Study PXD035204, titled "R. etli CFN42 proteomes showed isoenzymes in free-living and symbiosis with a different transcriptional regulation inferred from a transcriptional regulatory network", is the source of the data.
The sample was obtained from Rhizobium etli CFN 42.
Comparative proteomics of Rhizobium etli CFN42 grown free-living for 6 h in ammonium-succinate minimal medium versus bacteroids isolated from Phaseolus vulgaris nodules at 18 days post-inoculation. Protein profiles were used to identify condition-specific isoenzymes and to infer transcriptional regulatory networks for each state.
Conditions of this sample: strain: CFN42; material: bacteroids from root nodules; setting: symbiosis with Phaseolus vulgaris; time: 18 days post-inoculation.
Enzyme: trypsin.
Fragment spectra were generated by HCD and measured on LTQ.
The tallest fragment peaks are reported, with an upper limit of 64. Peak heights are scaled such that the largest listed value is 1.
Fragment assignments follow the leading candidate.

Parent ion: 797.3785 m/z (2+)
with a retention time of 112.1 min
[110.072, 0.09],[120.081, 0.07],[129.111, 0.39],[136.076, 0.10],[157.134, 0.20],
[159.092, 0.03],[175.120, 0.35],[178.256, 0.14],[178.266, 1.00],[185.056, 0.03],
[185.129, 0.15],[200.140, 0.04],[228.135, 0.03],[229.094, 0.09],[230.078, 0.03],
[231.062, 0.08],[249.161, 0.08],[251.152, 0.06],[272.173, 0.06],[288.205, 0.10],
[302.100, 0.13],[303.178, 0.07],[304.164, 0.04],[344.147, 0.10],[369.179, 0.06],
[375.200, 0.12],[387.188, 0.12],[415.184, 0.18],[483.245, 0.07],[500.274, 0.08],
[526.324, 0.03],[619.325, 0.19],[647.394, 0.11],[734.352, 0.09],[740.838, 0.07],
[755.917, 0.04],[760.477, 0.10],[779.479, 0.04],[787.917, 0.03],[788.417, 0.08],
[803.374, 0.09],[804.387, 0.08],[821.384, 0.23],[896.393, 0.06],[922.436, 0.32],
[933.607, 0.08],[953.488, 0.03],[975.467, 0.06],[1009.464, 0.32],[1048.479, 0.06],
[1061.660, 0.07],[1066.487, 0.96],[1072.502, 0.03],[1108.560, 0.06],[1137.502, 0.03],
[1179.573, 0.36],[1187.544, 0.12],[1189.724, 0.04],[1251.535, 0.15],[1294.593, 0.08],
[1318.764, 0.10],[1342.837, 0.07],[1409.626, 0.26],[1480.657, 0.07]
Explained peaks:
  175.120 y(1) +R
  304.164 y(2) +E
  375.200 y(3) +A
  619.325 y(5) +ML
  734.352 y(6) +D
  821.384 y(7) +S
  922.436 y(8) +T
  1009.464 y(9) +S
  1066.487 y(10) +G
  1179.573 y(11) +L
  1294.593 y(12) +D
  1409.626 y(13) +N[Deamidated]
  1480.657 y(14) +A
  740.838 y(14)++
  185.129 b(2) +IA
  415.184 b(4) +N[Deamidated]D
  803.374 y(7)-H2O
  1048.479 y(10)-H2O
  157.134 a(2)
  387.188 a(4)
  231.062 int. N[Deamidated]D
  302.100 int. AN[Deamidated]D
  344.147 int. N[Deamidated]DL
Candidate: IAN[Deamidated]DLGSTSDMLAER (prob. 99%)
PTMs: deamidation on N3; Elemental formula: C64H108N18O27S; Intensity explained: 53%; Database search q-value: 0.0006; Protein's organism: Rhizobium etli; Stretches of unproven order: M11-L12